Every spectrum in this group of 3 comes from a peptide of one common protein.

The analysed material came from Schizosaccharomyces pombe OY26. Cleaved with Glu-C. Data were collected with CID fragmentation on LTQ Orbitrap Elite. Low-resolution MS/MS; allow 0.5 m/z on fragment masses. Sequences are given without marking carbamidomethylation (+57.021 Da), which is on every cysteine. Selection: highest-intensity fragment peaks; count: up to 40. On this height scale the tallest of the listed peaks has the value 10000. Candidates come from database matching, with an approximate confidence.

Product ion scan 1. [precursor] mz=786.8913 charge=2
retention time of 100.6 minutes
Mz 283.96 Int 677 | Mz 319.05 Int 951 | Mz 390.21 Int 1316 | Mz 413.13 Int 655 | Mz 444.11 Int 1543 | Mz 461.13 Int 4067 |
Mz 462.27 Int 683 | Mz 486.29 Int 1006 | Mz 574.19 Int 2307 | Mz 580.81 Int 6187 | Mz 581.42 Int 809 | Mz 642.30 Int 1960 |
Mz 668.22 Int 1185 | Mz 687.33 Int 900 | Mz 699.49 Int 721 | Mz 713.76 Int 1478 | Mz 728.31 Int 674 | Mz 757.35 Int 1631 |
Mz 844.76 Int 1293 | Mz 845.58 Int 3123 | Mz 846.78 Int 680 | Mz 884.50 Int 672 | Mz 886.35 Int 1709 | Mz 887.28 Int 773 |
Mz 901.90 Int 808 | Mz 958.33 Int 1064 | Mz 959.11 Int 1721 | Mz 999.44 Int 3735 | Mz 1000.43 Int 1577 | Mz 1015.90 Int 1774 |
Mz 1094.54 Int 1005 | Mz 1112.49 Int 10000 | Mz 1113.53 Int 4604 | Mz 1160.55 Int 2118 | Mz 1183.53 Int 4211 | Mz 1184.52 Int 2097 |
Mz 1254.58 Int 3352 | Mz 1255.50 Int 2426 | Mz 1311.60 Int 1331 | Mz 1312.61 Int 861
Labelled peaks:
319.05,y3+
390.21,y4+
444.11,y5-NH3+
461.13,y5+
462.27,y5+ iso1
574.19,y6+
642.30,b6+
687.33,y7+
757.35,b7+
886.35,b8+
887.28,b8+ iso1
999.44,b9+
1000.43,b9+ iso1
1094.54,b10-H2O+
1112.49,b10+
1113.53,b10+ iso1
1183.53,b11+
1184.52,b11+ iso1
1254.58,b12+
1255.50,b12+ iso1
1311.60,b13+
1312.61,b13+ iso1
Proposed peptides:
* LDGKDIDELIAAGNE [99%]

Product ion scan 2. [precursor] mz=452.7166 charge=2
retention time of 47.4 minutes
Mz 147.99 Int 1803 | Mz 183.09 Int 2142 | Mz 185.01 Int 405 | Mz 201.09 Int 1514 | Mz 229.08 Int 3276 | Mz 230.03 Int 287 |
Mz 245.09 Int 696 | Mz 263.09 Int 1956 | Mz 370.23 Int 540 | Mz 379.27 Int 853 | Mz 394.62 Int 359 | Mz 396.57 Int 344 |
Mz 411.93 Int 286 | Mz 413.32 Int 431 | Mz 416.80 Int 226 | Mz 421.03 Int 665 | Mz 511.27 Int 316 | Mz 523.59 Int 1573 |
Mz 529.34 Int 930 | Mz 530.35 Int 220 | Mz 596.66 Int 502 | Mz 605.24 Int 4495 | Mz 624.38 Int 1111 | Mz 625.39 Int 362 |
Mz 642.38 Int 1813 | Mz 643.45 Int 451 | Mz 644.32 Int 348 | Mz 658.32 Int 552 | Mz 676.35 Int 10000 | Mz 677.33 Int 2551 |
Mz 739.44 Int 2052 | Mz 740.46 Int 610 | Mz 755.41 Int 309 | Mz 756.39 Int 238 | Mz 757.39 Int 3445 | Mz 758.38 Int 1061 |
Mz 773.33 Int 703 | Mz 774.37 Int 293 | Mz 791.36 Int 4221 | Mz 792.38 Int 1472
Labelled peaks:
147.99,y1+
201.09,a2+
229.08,b2+
245.09,y2-H2O+
263.09,y2+
379.27,b7++
511.27,b5-H2O+
529.34,b5+
530.35,b5+ iso1
624.38,b6-H2O+
642.38,b6+
643.45,b6+ iso1
658.32,y6-H2O+
676.35,y6+
677.33,y6+ iso1
739.44,b7-H2O+
757.39,b7+
758.38,b7+ iso1
773.33,y7-H2O+
791.36,y7+
792.38,y7+ iso1
Proposed peptides:
* LDGKDIDE [99%]

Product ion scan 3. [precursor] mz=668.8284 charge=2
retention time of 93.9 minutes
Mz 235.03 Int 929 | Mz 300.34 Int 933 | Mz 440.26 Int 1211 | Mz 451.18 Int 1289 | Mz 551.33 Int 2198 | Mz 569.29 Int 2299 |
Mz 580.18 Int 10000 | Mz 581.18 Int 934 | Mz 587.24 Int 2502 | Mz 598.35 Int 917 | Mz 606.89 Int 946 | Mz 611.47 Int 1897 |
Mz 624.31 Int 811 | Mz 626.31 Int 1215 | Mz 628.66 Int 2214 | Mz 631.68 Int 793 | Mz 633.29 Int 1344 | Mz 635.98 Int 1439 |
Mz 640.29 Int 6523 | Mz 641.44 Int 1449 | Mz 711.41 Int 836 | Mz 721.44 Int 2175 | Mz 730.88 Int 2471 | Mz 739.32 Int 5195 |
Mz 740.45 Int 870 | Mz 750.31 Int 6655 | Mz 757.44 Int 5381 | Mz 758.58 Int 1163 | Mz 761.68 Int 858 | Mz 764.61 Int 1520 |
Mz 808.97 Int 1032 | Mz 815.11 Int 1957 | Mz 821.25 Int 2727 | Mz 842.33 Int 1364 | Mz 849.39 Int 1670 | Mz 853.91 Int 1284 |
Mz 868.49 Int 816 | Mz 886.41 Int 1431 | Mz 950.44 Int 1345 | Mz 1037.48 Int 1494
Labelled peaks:
235.03,y2+
451.18,y4+
569.29,b6-H2O+
580.18,y5+
581.18,y5+ iso1
587.24,b6+
626.31,b7-H2O+
750.31,y7+
757.44,b8+
758.58,b8+ iso1
849.39,y8+
868.49,b9-H2O+
886.41,b9+
950.44,y9+
1037.48,y10+
Proposed peptides:
* SVLSTVGIESESE [99%]

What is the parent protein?
Large ribosomal subunit protein P2C (rpp203, O14317).

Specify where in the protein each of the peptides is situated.
SVLSTVGIESESE (25-37), LDGKDIDE (46-53), LDGKDIDELIAAGNE (46-60).

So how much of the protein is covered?
Sequence coverage: 28/110 residues, 25%.